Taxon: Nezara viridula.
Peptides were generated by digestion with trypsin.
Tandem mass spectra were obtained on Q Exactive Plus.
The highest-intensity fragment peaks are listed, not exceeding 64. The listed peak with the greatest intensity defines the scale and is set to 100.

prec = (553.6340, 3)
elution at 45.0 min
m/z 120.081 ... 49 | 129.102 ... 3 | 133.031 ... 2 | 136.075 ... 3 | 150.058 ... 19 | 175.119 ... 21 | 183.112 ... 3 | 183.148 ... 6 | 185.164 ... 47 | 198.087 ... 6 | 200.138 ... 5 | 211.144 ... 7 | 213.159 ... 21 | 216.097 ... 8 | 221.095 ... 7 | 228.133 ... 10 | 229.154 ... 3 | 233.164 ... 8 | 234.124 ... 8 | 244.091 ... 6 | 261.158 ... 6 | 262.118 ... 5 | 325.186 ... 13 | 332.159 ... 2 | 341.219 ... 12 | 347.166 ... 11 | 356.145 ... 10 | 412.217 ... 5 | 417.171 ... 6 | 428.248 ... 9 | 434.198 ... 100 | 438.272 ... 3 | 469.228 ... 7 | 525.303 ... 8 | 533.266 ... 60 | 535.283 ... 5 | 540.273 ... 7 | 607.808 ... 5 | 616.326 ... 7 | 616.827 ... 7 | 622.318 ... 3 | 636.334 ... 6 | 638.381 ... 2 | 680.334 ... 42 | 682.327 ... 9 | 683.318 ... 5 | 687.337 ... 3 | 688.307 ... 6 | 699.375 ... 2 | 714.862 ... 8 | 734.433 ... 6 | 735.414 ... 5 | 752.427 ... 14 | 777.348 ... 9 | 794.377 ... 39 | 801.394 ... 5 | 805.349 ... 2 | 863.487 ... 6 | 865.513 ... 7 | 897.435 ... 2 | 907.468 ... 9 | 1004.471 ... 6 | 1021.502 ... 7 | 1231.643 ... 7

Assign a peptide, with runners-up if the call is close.
VIQSPLNLNFVSGDR 0.99

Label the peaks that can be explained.
y4 at 434.198 | y5 at 533.266 | imm(F) at 120.081 | a2 at 185.164 | y6 at 680.334 | y7 at 794.377 | y1 at 175.119 | b2 at 213.159 | b7 at 752.427 | internal PLN at 325.186 | b3 at 341.219 | y3 at 347.166 | internal LN at 228.133 | y8 at 907.468 | b4 at 428.248 | y7-NH3 at 777.348 | internal NF-CO at 234.124 | internal QS at 216.097 | y13-H2O(2+) at 714.862 | b5 at 525.303 | b8 at 865.513 | y11(2+) iso1 at 616.827 | y9 at 1021.502 | internal PL at 211.144 | y11(2+) at 616.326 | y11 at 1231.643 | internal QS-H2O at 198.087 | y4-NH3 at 417.171 | y9-NH3 at 1004.471 | internal PL-CO at 183.148 | internal NF at 262.118 | internal LN-CO at 200.138 | internal SPLN at 412.217 | y11-NH3(2+) at 607.808 | internal PLNL at 438.272 | b6 at 638.381 | y6-NH3(2+) at 332.159 | internal PLNLNF at 699.375

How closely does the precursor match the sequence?
+0.8 ppm, based on a calculated m/z of 553.6335.

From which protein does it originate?
FK506-binding protein (NEZAVI_LOCUS6572, A0A9P0MEG7), residues 66 to 80.